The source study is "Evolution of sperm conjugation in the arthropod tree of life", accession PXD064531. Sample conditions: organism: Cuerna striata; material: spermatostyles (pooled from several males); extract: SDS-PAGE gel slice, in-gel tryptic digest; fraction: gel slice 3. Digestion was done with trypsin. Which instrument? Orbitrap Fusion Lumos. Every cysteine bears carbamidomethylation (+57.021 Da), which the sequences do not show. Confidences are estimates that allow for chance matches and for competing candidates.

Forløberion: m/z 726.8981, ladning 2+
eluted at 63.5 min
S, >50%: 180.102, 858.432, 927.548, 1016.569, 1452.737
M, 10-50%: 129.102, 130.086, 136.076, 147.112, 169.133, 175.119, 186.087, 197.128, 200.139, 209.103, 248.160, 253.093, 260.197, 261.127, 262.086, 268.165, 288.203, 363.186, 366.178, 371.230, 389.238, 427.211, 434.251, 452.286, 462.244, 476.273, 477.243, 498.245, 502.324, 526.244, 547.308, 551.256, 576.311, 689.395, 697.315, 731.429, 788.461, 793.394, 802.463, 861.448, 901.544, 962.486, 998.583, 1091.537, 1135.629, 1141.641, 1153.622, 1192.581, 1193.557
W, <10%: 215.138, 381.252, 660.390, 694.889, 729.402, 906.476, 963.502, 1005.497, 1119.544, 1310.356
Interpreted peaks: 147.112 [y1], 248.160 [y2], 363.186 [y3], 476.273 [y4], 547.308 [y5], 660.390 [y6], 731.429 [y7], 927.548 [y9], 998.583 [y10], 1135.629 [y11], 526.244 [b5], 793.394 [b8], 906.476 [b9], 129.102 [y1-H2O], 130.086 [y1-NH3], 462.244 [b5-CH4SO], 729.402 [b8-CH4SO], 1141.641 [b12-CH4SO], 498.245 [a5], 268.165 [int APV], 452.286 [int PVAIA]
Potential peptides:
1. IGM[Oxidation]HAPVAIALDTK, 99%
Formula: C64H109N17O19S
Mass error: +0.7 ppm
Intensity explained: 33%
Backbone bonds with an ion: 10 of 13
Order taken from the database: I1-M3, P6-V7
Apparently also in the isolation window: GQIHDIVLVGGSTR (2+, m/z 726.40): 175.119 [y1], 186.087 [b2], 477.243 [y5], 551.256 [b5], 576.311 [y6], 689.395 [y7], 788.461 [y8], 901.544 [y9], 1016.569 [y10], 1153.622 [y11]